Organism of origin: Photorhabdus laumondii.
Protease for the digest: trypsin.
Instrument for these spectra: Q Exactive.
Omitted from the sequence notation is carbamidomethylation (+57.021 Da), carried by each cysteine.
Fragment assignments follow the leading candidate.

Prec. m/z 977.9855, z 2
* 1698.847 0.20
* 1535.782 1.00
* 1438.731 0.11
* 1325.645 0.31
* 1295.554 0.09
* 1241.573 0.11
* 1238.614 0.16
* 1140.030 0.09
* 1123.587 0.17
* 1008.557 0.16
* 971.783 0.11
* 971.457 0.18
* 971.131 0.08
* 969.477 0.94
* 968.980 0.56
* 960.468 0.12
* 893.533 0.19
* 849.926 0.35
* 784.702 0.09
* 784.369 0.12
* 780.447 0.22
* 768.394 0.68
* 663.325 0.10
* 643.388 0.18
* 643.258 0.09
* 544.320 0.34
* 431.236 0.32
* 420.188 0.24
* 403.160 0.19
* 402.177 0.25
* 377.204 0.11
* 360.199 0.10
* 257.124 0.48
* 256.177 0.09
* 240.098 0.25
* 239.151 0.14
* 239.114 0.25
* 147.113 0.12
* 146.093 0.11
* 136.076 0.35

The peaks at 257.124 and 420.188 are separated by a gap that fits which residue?
The gap comes to 163.064. The residue that fits is tyrosine (Y), residue mass 163.063.

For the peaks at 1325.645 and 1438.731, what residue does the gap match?
The residue matching the gap of 113.086 is leucine or isoleucine (L/I), residue mass 113.084.

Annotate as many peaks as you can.
1535.782 is y14 | 969.477 is parent-NH3++ | 768.394 is y14++ | 968.980 is parent-H2O++ | 257.124 is b2 | 136.076 is immonium Y | 849.926 is y15++ | 544.320 is y5 | 431.236 is y4 | 1325.645 is y12 | 239.114 is b2-H2O | 402.177 is b3-H2O | 240.098 is b2-NH3 | 420.188 is b3 | 780.447 is y7 | 1698.847 is y15 | 893.533 is y8 | 403.160 is b3-NH3 | 643.388 is y6 | 1123.587 is y10 | 1238.614 is y11 | 1008.557 is y9 | 1438.731 is y13 | 360.199 is y3 | 663.325 is y12++ | 1295.554 is b11-NH3 | 643.258 is PLSDDD internal

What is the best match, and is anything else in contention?
1. QQYPLSDDDLHVIANAR [99%]

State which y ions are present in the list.
y3, y4, y5, y6, y7, y8, y9, y10, y11, y12, y13, y14 and y15.